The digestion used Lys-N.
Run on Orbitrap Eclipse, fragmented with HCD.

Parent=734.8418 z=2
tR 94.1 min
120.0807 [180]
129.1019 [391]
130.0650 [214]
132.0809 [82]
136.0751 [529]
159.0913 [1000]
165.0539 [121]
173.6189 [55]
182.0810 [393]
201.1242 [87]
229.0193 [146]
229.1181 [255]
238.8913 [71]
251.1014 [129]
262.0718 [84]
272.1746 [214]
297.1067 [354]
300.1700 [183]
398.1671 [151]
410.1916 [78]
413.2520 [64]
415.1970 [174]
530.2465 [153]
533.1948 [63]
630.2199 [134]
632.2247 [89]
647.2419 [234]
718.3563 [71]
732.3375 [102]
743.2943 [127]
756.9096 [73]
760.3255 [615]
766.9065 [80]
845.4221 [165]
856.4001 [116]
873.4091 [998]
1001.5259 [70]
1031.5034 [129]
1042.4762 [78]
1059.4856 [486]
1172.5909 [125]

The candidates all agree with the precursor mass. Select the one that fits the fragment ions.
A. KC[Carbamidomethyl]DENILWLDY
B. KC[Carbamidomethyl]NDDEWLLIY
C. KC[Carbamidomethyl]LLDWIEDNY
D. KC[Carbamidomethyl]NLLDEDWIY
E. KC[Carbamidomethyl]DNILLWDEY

A, sequence KC[Carbamidomethyl]DENILWLDY.

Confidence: 99%
Explained peaks: 136.0751 -> Imm-Y, 159.0913 -> Imm-W, 182.0810 -> y1, 201.1242 -> LD-CO internal, 229.1181 -> LD internal, 272.1746 -> LW-CO internal, 297.1067 -> y2, 300.1700 -> LW internal, 410.1916 -> y3, 413.2520 -> ILW internal, 415.1970 -> WLD internal, 530.2465 -> b8^2, 533.1948 -> b4, 630.2199 -> b5-NH3, 647.2419 -> b5, 743.2943 -> b6-NH3, 760.3255 -> b6, 873.4091 -> b7, 1059.4856 -> b8